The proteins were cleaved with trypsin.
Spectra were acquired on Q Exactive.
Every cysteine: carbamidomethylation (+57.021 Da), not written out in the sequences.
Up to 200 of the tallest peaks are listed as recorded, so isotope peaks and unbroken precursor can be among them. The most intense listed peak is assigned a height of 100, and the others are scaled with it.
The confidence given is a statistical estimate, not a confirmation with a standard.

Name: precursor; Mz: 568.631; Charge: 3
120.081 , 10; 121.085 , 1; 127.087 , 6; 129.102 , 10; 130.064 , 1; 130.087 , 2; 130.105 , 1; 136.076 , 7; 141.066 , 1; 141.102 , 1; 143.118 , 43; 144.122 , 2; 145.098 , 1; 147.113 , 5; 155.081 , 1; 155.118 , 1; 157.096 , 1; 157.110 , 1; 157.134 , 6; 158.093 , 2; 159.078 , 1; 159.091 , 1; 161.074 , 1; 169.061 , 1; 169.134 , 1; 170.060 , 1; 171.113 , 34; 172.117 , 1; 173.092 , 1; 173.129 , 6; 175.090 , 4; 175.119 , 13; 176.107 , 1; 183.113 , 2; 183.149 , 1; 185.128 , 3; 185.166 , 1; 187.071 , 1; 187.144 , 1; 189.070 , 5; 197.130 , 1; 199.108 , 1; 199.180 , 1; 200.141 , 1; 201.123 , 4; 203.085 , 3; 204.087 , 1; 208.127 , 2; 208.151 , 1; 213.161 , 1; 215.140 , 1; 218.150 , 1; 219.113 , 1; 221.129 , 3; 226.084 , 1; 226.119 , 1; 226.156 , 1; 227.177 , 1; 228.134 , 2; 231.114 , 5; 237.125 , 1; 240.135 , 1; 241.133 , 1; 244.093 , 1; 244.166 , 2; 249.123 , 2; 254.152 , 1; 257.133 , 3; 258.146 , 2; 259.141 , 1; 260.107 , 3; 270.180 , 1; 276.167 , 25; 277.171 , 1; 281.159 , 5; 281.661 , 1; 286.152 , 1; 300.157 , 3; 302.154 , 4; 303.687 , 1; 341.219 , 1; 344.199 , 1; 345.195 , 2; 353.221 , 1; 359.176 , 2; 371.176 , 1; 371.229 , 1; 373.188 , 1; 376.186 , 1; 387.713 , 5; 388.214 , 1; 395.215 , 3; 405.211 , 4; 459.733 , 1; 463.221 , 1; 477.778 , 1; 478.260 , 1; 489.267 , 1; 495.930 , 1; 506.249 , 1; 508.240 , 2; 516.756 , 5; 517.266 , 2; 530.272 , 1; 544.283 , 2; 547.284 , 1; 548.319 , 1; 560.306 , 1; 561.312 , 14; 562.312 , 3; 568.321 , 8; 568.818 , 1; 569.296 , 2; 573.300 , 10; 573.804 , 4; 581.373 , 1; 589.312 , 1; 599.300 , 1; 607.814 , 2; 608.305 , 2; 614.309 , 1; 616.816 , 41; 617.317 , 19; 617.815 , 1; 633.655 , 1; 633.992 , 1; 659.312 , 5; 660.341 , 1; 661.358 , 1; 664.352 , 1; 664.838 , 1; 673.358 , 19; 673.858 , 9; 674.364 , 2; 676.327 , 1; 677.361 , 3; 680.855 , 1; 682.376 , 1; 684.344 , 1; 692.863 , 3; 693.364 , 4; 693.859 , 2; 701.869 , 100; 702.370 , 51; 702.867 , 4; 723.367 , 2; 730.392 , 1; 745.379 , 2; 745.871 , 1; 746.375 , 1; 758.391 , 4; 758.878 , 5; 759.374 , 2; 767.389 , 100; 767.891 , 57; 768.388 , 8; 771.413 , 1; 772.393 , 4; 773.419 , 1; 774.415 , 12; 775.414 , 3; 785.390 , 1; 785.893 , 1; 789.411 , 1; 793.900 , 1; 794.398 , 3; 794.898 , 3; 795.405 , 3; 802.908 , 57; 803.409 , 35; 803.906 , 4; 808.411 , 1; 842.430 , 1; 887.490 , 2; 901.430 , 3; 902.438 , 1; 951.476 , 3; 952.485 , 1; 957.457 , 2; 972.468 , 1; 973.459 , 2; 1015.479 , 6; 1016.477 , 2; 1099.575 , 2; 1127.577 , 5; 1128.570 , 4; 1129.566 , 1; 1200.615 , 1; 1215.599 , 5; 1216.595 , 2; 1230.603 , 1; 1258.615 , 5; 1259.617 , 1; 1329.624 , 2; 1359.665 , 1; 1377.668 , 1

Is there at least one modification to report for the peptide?
None.

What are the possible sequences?
VAMGLSLNEIDRETR, probability 99%

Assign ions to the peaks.
143.118 = a2; 144.122 = a2+i; 157.110 = y1-18; 158.093 = y1-17; 161.074 = internal-MG-28; 171.113 = b2; 172.117 = b2+i; 173.129 = internal-LS-28; 175.090 = internal-AM-28; 175.119 = y1; 183.113 = internal-LS-18; 189.070 = internal-MG; 200.141 = internal-LN-28; 201.123 = internal-LS; 203.085 = internal-AM; 204.087 = internal-AM+i; 226.084 = internal-NE-18; 228.134 = internal-LN; 240.135 = internal-GLS-18; 244.093 = internal-NE; 258.146 = internal-GLS; 259.141 = y2-17; 260.107 = internal-AMG; 276.167 = y2; 277.171 = y2+i; 281.159 = y4(2+); 281.661 = y4(2+)+i; 286.152 = internal-RE; 302.154 = b3; 359.176 = b4; 371.229 = internal-GLSL; 373.188 = internal-AMGL; 395.215 = y6(2+); 405.211 = y3; 459.733 = y7(2+); 508.240 = y8-17(2+); 516.756 = y8(2+); 544.283 = y4-17; 561.312 = y4; 562.312 = y4+i; 573.300 = y9(2+); 573.804 = y9(2+)+i; 607.814 = y10-18(2+); 608.305 = y10-17(2+); 616.816 = y10(2+); 617.317 = y10(2+)+i; 617.815 = y10(2+)+2i; 659.312 = y5-17; 664.352 = y11-18(2+); 664.838 = y11-17(2+); 673.358 = y11(2+); 673.858 = y11(2+)+i; 674.364 = y11(2+)+2i; 692.863 = y12-18(2+); 693.364 = y12-18(2+)+i; 701.869 = y12(2+); 702.370 = y12(2+)+i; 702.867 = y12(2+)+2i; 758.878 = y13-17(2+); 759.374 = y13-17(2+)+i; 767.389 = y13(2+); 767.891 = y13(2+)+i; 768.388 = y13(2+)+2i; 771.413 = y6-18; 772.393 = y6-17; 793.900 = y14-18(2+); 794.398 = y14-17(2+); 794.898 = y14-17(2+)+i; 795.405 = y14-17(2+)+2i; 802.908 = y14(2+); 803.409 = y14(2+)+i; 803.906 = y14(2+)+2i; 1015.479 = y8-17; 1016.477 = y8-17+i; 1127.577 = y9-18; 1128.570 = y9-18+i; 1129.566 = y9-18+2i; 1215.599 = y10-17; 1216.595 = y10-17+i

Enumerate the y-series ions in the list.
y1, y2, y3, y4, y6, y7, y8, y9, y10, y11, y12, y13 and y14.